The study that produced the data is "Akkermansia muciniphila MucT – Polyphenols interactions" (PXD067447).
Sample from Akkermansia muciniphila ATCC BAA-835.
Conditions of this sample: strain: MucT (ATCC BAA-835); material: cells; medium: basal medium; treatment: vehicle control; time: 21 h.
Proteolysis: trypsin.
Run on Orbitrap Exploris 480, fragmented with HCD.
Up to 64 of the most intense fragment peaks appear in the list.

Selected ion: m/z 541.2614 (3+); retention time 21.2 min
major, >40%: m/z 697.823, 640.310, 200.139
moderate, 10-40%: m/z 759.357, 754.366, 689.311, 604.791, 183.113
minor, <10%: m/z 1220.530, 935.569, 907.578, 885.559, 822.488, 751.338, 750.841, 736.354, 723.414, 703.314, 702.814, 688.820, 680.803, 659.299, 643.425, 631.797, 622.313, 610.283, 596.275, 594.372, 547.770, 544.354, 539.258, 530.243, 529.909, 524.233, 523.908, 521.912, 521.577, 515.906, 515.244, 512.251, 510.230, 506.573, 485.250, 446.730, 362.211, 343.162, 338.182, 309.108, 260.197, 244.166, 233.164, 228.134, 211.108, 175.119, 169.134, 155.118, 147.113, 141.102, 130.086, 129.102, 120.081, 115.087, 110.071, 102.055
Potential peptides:
1) NLDANAMRNHFYR (very high, 99%)
Mods: none
Elemental formula: C69H104N24O20S
Bond coverage: 12 of 12
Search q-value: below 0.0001
Stretches of unproven order: none
Peaks accounted for:
* 175.119 = y1
* 338.182 = y2
* 485.250 = y3
* 622.313 = y4
* 736.354 = y5
* 446.730 = y6²⁺
* 512.251 = y7²⁺
* 547.770 = y8²⁺
* 604.791 = y9²⁺
* 640.310 = y10²⁺
* 697.823 = y11²⁺
* 754.366 = y12²⁺
* 228.134 = b2
* 343.162 = b3
* 539.258 = y8-NH3²⁺
* 596.275 = y9-NH3²⁺
* 631.797 = y10-NH3²⁺
* 688.820 = y11-H2O²⁺
* 689.311 = y11-NH3²⁺
* 211.108 = b2-NH3
* 510.230 = b5-H2O
* 200.139 = a2
* 110.071 = imm(H)
* 120.081 = imm(F)